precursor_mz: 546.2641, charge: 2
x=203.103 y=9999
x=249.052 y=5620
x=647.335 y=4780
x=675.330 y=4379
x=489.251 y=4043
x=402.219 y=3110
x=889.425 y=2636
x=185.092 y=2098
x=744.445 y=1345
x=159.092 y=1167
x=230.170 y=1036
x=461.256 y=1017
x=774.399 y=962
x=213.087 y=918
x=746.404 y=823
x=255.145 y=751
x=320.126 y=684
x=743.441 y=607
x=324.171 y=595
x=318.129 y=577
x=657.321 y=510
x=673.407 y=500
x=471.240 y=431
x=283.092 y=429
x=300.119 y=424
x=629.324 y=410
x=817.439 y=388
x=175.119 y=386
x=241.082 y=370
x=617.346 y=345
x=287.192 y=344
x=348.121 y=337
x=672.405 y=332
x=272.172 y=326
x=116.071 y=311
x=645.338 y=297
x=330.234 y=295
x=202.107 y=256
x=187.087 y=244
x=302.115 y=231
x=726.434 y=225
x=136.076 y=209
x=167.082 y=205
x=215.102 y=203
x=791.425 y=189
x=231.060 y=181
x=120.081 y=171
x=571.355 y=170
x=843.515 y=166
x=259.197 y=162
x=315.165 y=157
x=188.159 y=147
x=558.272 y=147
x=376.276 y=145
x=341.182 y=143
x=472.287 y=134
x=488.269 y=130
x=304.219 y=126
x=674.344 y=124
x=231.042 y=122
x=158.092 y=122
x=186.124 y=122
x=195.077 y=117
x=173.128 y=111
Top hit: [TMT6plex]-GDSWVDPS
P(correct): 99%
Alternatives: none found
Modified residues: a TMT 6/10/11-plex tag on the N-terminus | Formula: C45[13C]4H71N10[15N]O17 | Calculated mass: 1090.5134 Da | Mass error: +0.2 ppm | Intensity explained: 68% | Bond coverage: 6 of 7 | Protein match: Atypical kinase COQ8B, mitochondrial (COQ8B, Q96D53) | Protein's organism: Homo sapiens
Identified fragments: imm W at 159.09 | y2-H2O at 185.09 | y2 at 203.10 | internal DP at 213.09 | internal VD at 215.10 | intact tag at 230.17 | a1 at 259.20 | b1 at 287.19 | y3-H2O at 300.12 | y3 at 318.13 | b2 at 402.22 | a3 at 461.26 | b3-H2O at 471.24 | b3 at 489.25 | a4 at 647.34 | b4-H2O at 657.32 | b4 at 675.33 | a5 at 746.40 | b5 at 774.40 | b6 at 889.43

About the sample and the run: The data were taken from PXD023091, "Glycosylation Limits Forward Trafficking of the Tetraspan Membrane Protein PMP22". Sample: Homo sapiens. Proteins were digested with trypsin. How were the ions fragmented? By HCD.